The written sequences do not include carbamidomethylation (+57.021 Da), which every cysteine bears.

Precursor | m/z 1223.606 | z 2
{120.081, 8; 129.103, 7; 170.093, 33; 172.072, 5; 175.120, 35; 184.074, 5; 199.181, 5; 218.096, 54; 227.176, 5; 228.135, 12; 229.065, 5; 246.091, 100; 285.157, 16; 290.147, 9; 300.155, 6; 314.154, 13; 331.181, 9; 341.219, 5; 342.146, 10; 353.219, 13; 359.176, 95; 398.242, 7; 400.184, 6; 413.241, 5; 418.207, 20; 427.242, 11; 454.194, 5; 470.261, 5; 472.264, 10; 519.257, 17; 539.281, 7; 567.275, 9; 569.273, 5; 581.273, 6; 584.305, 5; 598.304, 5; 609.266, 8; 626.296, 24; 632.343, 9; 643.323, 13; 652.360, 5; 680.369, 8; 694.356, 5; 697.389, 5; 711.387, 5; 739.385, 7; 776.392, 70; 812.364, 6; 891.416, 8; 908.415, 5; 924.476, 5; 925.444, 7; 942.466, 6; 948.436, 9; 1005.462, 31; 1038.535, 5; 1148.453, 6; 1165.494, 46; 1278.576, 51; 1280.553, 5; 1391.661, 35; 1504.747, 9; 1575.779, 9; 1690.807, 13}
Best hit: NMILNGIDALIICGGDGSLTGADR 99%
PTMs: only the fixed ones; Molecular formula: C101H172N30O36S2; Share of listed intensity explained: 81%; Cleavages seen: 19 of 23; Measured neutral mass: 2445.197 Da; Residues whose order the peaks leave open: N1-M2, N5-G6, G17-S18, G21-A22
Explained peaks:
246.091,b2
359.176,b3
776.392,y8
218.096,a2
1278.576,y13
1165.494,y12
175.120,y1
1391.661,y14
1005.462,y11
626.296,b6-NH3
418.207,y4
519.257,y5
285.157,internal LNG
643.323,b6
1690.807,y17
228.135,internal LN
342.146,b3-NH3
472.264,b4
1504.747,y15
948.436,y10
331.181,a3
290.147,y2
632.343,y6
1575.779,y16
891.416,y9
739.385,b7-NH3
925.444,b9-NH3
398.242,internal ILNG
400.184,internal NGID
1148.453,y12-NH3
942.466,b9
300.155,internal IDA
199.181,internal IL-CO
229.065,b2-NH3
227.176,internal IL
172.072,internal NG
341.219,internal ILN
413.241,internal IDAL
924.476,b9-H2O
569.273,b5-NH3
1038.535,b10-NH3

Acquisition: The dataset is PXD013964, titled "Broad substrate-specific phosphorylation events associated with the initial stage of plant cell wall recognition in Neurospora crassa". Sampled organism(s): Neurospora crassa. Proteolytic enzyme: trypsin. MS/MS acquired on Q Exactive.